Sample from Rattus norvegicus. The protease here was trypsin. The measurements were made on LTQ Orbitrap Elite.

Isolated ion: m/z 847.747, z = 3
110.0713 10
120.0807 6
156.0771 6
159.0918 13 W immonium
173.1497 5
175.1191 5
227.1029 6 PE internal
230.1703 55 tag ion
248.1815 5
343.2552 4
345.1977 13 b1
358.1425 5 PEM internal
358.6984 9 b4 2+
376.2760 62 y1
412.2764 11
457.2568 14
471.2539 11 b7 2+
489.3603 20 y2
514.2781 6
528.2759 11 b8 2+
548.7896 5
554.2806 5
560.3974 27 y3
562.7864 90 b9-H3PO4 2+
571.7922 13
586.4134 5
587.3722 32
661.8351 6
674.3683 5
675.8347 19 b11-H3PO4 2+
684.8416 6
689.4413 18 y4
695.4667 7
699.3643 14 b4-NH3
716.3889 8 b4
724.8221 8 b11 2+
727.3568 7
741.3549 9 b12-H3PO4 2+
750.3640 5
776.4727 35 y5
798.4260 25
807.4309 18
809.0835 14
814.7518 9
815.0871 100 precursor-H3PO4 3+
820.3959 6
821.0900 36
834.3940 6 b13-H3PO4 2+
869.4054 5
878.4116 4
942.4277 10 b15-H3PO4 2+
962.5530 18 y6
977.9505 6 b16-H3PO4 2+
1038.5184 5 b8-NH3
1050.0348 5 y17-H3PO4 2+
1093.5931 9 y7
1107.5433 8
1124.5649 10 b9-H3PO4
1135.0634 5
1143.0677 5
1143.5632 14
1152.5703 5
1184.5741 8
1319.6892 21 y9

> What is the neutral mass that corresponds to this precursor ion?
M = (m/z − 1.00728) × 3 = 2540.219 Da.

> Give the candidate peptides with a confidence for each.
[TMT6plex]-DNTRPGANS[Phospho]PEMWSEAIK[TMT6plex] (99%)

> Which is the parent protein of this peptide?
ATP-dependent RNA helicase DDX1 (Ddx1, Q641Y8), residues 473 to 490.